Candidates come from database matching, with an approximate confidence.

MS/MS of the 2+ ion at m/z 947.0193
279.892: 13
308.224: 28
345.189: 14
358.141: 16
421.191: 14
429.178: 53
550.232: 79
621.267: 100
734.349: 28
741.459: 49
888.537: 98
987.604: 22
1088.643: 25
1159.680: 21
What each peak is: 741.459 (y7) | 888.537 (y8) | 987.604 (y9) | 1088.643 (y10) | 1159.680 (y11) | 550.232 (b5) | 621.267 (b6) | 734.349 (b7)
Likeliest peptide: IGPMEAIATVFPVTGLVR plus a sodium ion in place of a proton (+21.982 Da), site not determined, low, 40%
Neutral mass: 1892.024 Da

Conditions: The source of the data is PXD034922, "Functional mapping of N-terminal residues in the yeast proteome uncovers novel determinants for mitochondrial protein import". Sample organism: Saccharomyces cerevisiae. The sample: strain: BY4741; material: cells; genotype: ARD1-protein A tagged; treatment: bait Ard1p (NatA); extract: IgG affinity purification of translating ribosomes (sel-TRAP). Proteins were subjected to digestion with trypsin. Setup: Q Exactive, HCD.